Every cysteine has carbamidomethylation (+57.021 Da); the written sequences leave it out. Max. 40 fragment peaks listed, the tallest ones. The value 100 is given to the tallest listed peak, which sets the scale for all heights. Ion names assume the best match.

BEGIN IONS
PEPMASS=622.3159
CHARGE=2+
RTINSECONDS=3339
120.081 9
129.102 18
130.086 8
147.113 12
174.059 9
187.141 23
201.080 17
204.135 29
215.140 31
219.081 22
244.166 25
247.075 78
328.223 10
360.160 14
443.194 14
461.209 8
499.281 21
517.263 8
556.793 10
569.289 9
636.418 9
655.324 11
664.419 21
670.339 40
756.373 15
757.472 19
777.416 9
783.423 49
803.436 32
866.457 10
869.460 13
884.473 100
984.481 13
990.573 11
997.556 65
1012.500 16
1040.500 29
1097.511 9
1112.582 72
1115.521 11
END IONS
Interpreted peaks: y(1) (147.113); y(2) (204.135); y(5) (569.289); y(6) (670.339); y(7) (783.423); y(8) (884.473); y(9) (997.556); y(9)(2+) (499.281); y(10) (1112.582); y(10)(2+) (556.793); b(2) (247.075); b(3) (360.160); b(4) (461.209); b(9) (1040.500); b(10) (1097.511); y(1)-H2O (129.102); y(1)-NH3 (130.086); y(8)-H2O (866.457); b(4)-H2O (443.194); a(2) (219.081); a(9) (1012.500); internal-LT (215.140); internal-LTI (328.223)
Best candidate: MDLTITTLEGK, carrying a sodium ion in place of a proton (+21.982 Da) at an undetermined site (prob. 0.90)
Observed mass: 1242.617 Da

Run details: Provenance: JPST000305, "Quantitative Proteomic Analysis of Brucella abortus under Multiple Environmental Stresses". Biological source: Brucella abortus. Recorded for this sample: strain: 104-M; material: cells. Digest: trypsin. The data come from Q Exactive.